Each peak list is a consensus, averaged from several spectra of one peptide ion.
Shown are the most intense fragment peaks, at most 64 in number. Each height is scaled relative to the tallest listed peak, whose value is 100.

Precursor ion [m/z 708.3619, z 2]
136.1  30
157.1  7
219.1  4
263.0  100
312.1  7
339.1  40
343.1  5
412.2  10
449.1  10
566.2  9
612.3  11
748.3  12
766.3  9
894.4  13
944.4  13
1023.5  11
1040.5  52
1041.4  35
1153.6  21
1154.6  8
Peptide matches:
1) YVLPSEDHTVQK (90%)
Chemical formula: C63H98N16O21
Theoretical neutral mass: 1414.7092 Da
Peak assignments: 612.3: y5; 1040.5: y9; 1153.6: y10; 263.0: b2; 1023.5: y9-NH3; 1041.4: y9 isotope; 1154.6: y10 isotope

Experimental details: The origin of the sample is Zea mays. Fragmentation technique: HCD. Fragment masses are of low resolution, good to about 0.5 m/z.